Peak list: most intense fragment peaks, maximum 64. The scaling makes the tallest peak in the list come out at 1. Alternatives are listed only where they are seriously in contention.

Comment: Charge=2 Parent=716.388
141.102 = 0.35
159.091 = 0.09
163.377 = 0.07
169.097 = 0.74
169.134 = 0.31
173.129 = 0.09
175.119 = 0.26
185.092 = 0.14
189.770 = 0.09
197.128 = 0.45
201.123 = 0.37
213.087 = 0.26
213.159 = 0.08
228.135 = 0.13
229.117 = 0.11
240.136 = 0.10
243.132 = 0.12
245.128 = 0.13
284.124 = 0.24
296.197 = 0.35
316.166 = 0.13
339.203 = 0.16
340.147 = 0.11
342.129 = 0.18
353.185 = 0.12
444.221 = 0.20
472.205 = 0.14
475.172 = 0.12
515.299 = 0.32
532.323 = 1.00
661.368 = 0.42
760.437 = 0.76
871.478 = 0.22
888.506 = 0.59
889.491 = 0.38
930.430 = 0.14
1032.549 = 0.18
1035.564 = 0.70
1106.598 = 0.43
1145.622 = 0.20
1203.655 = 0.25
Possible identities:
1. IDPAFQVEPFLR: confident
Mods: none
Theoretical neutral mass: 1430.7558 Da
Share of listed intensity explained: 62%
Bonds covered: 7 of 11
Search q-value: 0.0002
Cleavage: one end was not made by the enzyme
Order not shown by the fragments: I1-D2, F5-Q6, P9-L11
Annotation:
532.323 y4
760.437 y6
169.097 PA internal
1035.564 y8
1106.598 y9
661.368 y5
201.123 a2
141.102 PA-CO internal
515.299 y4-NH3
213.087 DP internal
175.119 y1
1203.655 y10
284.124 DPA internal
444.221 PAFQ internal
185.092 DP-CO internal
228.135 QV internal
245.128 PF internal
316.166 PAF internal
229.117 b2

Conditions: Species of origin: Madurella mycetomatis. Conditions of this sample: strain: MM55; material: mycelia; treatment: iron limitation; time: 7 days; medium: iron-deplete yeast nitrogen base with glucose and glutamine, pH 6.5; extract: SDS lysate, FASP tryptic digest. Protein digestion was performed with trypsin. Data were collected with HCD fragmentation on Q Exactive.